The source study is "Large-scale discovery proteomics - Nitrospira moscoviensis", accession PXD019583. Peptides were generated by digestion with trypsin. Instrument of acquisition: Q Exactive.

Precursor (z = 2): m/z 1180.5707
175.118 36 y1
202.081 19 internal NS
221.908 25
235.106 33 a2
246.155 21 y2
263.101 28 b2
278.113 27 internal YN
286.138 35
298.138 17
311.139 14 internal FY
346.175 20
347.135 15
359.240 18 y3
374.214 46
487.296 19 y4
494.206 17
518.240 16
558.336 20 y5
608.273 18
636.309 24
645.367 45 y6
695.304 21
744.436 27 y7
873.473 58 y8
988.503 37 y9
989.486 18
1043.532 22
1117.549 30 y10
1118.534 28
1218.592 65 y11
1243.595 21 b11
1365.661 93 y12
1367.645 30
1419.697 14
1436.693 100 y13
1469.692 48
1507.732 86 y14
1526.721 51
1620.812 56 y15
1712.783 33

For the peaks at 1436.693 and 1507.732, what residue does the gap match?
With a residue mass of 71.037, alanine (A) matches the gap of 71.039.

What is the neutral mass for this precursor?
Evaluating 2 × (m/z − 1.00728) gives 2359.127 Da.

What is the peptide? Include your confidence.
DFYNSLLAAFTEDEVSAQLAR, confident, 99%

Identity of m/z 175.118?
It is y1 at m/z 175.118: the last residue (R), charge 1+.

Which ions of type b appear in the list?
b2 and b11.